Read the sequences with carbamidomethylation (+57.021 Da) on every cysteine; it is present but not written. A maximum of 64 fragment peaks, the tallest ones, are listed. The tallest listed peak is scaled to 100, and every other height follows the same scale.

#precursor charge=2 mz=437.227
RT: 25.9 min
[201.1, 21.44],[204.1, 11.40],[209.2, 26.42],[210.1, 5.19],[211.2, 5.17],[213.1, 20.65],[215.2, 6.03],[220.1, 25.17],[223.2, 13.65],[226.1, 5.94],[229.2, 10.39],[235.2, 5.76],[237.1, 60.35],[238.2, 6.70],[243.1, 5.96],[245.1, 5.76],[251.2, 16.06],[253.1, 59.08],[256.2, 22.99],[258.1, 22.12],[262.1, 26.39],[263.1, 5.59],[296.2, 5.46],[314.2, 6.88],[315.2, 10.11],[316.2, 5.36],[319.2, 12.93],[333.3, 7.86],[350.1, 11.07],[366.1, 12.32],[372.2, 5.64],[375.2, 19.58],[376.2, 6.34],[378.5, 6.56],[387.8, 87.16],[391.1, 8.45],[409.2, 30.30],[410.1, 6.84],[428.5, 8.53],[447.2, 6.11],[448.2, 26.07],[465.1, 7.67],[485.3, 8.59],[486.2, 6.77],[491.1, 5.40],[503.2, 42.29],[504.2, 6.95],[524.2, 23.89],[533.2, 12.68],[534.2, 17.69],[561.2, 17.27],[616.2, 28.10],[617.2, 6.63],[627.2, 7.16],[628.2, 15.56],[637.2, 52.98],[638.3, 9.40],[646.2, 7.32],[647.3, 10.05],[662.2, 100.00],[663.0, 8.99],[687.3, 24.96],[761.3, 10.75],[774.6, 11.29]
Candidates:
1. VHIDFDK	99%
Modifications: none
Monoisotopic mass: 872.4392 Da
Share of listed intensity explained: 34%
Bond coverage: 5 of 6
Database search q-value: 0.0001
Order not shown by the fragments: D6-K7
Peak labels:
[201.1, 21.44] (unknown),[204.1, 11.40] (unknown),[209.2, 26.42] (a2),[210.1, 5.19] (unknown),[211.2, 5.17] (unknown),[213.1, 20.65] (unknown),[215.2, 6.03] (unknown),[220.1, 25.17] (unknown),[223.2, 13.65] (unknown),[226.1, 5.94] (unknown),[229.2, 10.39] (unknown),[235.2, 5.76] (unknown),[237.1, 60.35] (b2),[238.2, 6.70] (unknown),[243.1, 5.96] (unknown),[245.1, 5.76] (y2-NH3),[251.2, 16.06] (unknown),[253.1, 59.08] (unknown),[256.2, 22.99] (unknown),[258.1, 22.12] (unknown),[262.1, 26.39] (y2),[263.1, 5.59] (unknown),[296.2, 5.46] (unknown),[314.2, 6.88] (unknown),[315.2, 10.11] (unknown),[316.2, 5.36] (unknown),[319.2, 12.93] (y5++),[333.3, 7.86] (unknown),[350.1, 11.07] (b3),[366.1, 12.32] (unknown),[372.2, 5.64] (unknown),[375.2, 19.58] (unknown),[376.2, 6.34] (unknown),[378.5, 6.56] (unknown),[387.8, 87.16] (y6++),[391.1, 8.45] (y3-H2O),[409.2, 30.30] (y3),[410.1, 6.84] (y3 isotope),[428.5, 8.53] (unknown),[447.2, 6.11] (b4-H2O),[448.2, 26.07] (unknown),[465.1, 7.67] (b4),[485.3, 8.59] (unknown),[486.2, 6.77] (unknown),[491.1, 5.40] (unknown),[503.2, 42.29] (unknown),[504.2, 6.95] (unknown),[524.2, 23.89] (y4),[533.2, 12.68] (unknown),[534.2, 17.69] (unknown),[561.2, 17.27] (unknown),[616.2, 28.10] (unknown),[617.2, 6.63] (unknown),[627.2, 7.16] (unknown),[628.2, 15.56] (unknown),[637.2, 52.98] (y5),[638.3, 9.40] (y5 isotope),[646.2, 7.32] (unknown),[647.3, 10.05] (unknown),[662.2, 100.00] (unknown),[663.0, 8.99] (unknown),[687.3, 24.96] (unknown),[761.3, 10.75] (unknown),[774.6, 11.29] (unknown)

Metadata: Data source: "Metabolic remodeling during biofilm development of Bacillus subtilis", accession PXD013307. Material from Bacillus subtilis subsp. subtilis NCIB 3610 = ATCC 6051 = DSM 10 was analysed. Experimental condition: strain: NCIB 3610; material: pellicle biofilm cells; time: 32 h. Proteins were digested with trypsin. Which fragmentation method? HCD. Low-resolution MS/MS; allow 0.5 m/z on fragment masses.